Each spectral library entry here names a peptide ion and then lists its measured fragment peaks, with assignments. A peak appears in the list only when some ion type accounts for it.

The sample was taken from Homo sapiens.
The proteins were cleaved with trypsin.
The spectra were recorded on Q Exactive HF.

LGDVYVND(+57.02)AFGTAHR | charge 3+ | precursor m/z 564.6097
    110.072 | 33% (immonium H)
    120.081 | 59% (immonium F)
    136.076 | 100% (immonium Y)
    143.118 | 11% (a2)
    171.113 | 18% (b2)
    175.119 | 79% (y1)
    235.143 | 31% (VY-CO internal)
    263.140 | 15% (VY internal)
    272.125 | 12% (GDV internal)
    286.139 | 57% (b3)
    287.099 | 17% (ND(+57.02) internal)
    312.181 | 13% (y2)
    383.214 | 10% (y3)
    541.286 | 66% (y5)
    688.353 | 73% (y6)
    759.387 | 32% (y7)
    931.435 | 16% (y8)
    1045.469 | 49% (y9)
    1144.544 | 16% (y10)
ID confidence: very likely, 90%

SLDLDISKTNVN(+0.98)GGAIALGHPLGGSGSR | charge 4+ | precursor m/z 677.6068
    110.072 | 17% (immonium H)
    167.092 | 3% (GH-CO internal)
    173.129 | 100% (a2)
    175.119 | 3% (y1)
    187.107 | 7% (VN(+0.98)-CO internal)
    195.088 | 4% (GH internal)
    201.124 | 54% (b2)
    215.102 | 6% (VN(+0.98) internal)
    216.099 | 3% (TN internal)
    216.134 | 17% (SK internal)
    229.118 | 16% (LD internal)
    301.114 | 4% (N(+0.98)GGA internal)
    308.172 | 2% (LGH internal)
    316.150 | 42% (b3)
    344.147 | 17% (DLD internal)
    429.235 | 3% (b4)
    434.223 | 3% (y9 2+)
    457.227 | 2% (LDLD internal)
    462.737 | 3% (y10 2+)
    519.279 | 7% (y11 2+)
    520.245 | 11% (y6)
    544.260 | 7% (b5)
    554.797 | 9% (y12 2+)
    611.337 | 4% (y13 2+)
    633.337 | 8% (y7)
    646.851 | 4% (y14 2+)
    655.343 | 3% (y21 3+)
    657.335 | 3% (b6)
    684.353 | 8% (y22 3+)
    703.878 | 11% (y16 2+)
    713.349 | 3% (y8-NH3)
    722.051 | 4% (y23 3+)
    730.383 | 80% (y8)
    760.393 | 7% (y24 3+)
    761.393 | 25% (y17 2+)
    810.920 | 4% (y18 2+)
    836.424 | 3% (y26 3+)
    836.765 | 7% (y26 3+ M+1)
    867.437 | 9% (y9)
    918.475 | 7% (y20 2+)
    918.969 | 9% (y20 2+ M+1)
    924.467 | 23% (y10)
    1037.541 | 12% (y11)
    1108.585 | 15% (y12)
    1221.659 | 3% (y13)
    1521.767 | 2% (y17)
ID confidence: near certain, 99%